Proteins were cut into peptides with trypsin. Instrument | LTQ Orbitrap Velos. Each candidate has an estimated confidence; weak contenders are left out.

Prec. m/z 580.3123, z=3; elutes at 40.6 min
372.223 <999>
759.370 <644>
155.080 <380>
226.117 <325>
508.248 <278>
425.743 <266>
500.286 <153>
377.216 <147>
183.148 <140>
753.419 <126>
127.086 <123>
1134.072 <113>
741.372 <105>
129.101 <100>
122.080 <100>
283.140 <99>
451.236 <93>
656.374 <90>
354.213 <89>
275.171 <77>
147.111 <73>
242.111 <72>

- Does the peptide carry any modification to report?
  No, none.

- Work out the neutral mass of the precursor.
  M = (m/z − 1.00728) × 3 = 1737.915 Da.

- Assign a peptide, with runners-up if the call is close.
  GPAGPAGPPGPIGNVGAPGAK (confidence 99%)

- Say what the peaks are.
  127.09 → a(2)
129.10 → y(1)-H2O
147.11 → y(1)
155.08 → b(2)
226.12 → b(3)
275.17 → y(3)
283.14 → b(4)
354.21 → y(4)-H2O
372.22 → y(4)
451.24 → b(6)
500.29 → y(6)
508.25 → b(7)
741.37 → b(10)-H2O
759.37 → b(10)